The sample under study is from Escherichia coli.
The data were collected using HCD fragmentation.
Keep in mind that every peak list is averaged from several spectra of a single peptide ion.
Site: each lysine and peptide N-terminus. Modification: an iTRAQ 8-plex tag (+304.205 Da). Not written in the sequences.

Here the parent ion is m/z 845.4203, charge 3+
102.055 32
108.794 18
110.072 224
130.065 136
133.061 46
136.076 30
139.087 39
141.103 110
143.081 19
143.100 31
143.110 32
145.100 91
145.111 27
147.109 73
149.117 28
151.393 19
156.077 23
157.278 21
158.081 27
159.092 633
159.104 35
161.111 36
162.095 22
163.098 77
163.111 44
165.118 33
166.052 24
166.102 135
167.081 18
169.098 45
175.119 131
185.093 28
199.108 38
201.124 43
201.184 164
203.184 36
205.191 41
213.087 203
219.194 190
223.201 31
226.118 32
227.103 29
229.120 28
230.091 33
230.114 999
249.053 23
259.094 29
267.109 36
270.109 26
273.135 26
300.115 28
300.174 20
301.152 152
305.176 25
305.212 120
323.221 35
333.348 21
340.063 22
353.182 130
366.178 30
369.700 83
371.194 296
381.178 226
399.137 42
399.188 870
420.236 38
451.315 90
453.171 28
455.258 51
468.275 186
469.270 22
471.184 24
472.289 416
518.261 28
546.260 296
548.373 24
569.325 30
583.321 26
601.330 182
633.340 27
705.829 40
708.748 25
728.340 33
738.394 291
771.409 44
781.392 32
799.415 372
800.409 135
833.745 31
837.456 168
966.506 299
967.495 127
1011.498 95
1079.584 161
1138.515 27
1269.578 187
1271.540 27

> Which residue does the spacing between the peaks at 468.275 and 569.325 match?
gap=101.050; residue=threonine (T); residue mass=101.048

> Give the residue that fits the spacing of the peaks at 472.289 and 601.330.
Taking the difference yields 129.041, in agreement with glutamate (E), residue mass 129.043.

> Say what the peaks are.
- 102.055: imm. E
- 110.072: imm. H
- 136.076: imm. Y
- 159.092: imm. W
- 175.119: y1
- 270.109: internal-PDG
- 305.212: tag ion
- 366.178: internal-EVH
- 369.700: y6^2+
- 455.258: y4-17
- 468.275: b1
- 471.184: internal-PDGSN
- 472.289: y4
- 569.325: b2
- 583.321: y5-18
- 601.330: y5
- 633.340: y10^2+
- 738.394: y6
- 781.392: b4-18
- 799.415: b4
- 800.409: b4 isotope
- 837.456: y7
- 966.506: y8
- 967.495: y8 isotope
- 1011.498: b6
- 1079.584: y9
- 1269.578: b9

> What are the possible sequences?
#1 YTTEPDGSNWLEVHEPLSR (high)